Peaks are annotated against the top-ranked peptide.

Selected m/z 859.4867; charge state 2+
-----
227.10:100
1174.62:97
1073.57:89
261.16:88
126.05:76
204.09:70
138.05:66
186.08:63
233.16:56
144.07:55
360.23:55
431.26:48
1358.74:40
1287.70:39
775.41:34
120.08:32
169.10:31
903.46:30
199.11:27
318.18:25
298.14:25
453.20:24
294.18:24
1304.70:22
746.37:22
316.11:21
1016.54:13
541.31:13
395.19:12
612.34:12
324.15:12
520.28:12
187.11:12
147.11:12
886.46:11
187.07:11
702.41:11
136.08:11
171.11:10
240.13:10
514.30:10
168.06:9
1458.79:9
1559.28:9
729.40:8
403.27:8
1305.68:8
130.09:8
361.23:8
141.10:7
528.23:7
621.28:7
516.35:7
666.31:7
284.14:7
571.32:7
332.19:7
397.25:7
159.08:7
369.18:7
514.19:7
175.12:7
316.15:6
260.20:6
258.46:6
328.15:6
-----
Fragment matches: {"147.11": "y1 +K", "260.20": "y2 +L", "397.25": "y3 +H", "541.31": "y5 +GS", "612.34": "y6 +A", "775.41": "y7 +Y", "903.46": "y8 +Q", "1016.54": "y9 +I", "1073.57": "y10 +G", "1174.62": "y11 +T", "1287.70": "y12 +L", "1358.74": "y13 +A", "729.40": "y14(2+) +V", "261.16": "b2 +LF", "360.23": "b3 +V", "431.26": "b4 +A", "702.41": "b7 +LTG", "130.09": "y1-17", "1304.70": "b13-17", "233.16": "a2", "403.27": "a4", "159.08": "TG internal", "171.11": "VA internal", "318.18": "FVA internal", "120.08": "immonium F", "136.08": "immonium Y"}
Top hit: LFVALTGIQYAGSHLK
Estimated confidence: 99%
Alternatives: nothing close
PTMs: none; Elemental formula: C81H128N20O21; Precursor mass error: +1.5 ppm; Bond coverage: 13 of 15; Stretches of unproven order: L1-F2, G12-S13

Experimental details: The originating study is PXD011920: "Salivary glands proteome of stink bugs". Recorded for this sample: material: salivary glands (mature females); extract: soluble protein, trypsin digest. Digestion was done with trypsin. Instrument for these spectra: Q Exactive Plus.